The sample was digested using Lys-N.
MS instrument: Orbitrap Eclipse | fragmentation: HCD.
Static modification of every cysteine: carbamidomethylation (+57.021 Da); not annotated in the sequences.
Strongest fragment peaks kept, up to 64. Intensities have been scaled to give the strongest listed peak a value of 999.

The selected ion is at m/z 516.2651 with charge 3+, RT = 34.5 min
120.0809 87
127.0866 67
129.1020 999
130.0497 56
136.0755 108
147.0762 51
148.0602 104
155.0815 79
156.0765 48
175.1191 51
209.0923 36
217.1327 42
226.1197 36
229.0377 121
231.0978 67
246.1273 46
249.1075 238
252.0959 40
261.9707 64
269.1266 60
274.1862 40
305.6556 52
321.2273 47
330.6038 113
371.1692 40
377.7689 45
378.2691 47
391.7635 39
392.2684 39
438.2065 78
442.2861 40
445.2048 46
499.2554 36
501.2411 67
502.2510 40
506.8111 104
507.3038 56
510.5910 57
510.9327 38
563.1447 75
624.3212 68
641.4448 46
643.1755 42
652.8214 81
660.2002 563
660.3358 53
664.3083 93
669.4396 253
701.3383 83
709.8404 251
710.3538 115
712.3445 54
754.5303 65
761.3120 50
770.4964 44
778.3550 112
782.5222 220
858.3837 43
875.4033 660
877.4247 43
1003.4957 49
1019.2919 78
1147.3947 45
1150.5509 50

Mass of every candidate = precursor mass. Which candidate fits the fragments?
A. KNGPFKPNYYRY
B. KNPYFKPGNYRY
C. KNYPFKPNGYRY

A.

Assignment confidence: very strong, 99%
Fragment annotation: Imm-F at 120.0809, Imm-Y at 136.0755, b2-NH3 at 226.1197, y6++ at 438.2065, y3 at 501.2411, y7++ at 502.2510, precursor-NH3+++ at 510.5910, y9++ at 624.3212, y10++ at 652.8214, y4 at 664.3083, y11-NH3++ at 701.3383, y11++ at 709.8404, y5-NH3 at 761.3120, y5 at 778.3550, y6-NH3 at 858.3837, y6 at 875.4033, y7 at 1003.4957, y8 at 1150.5509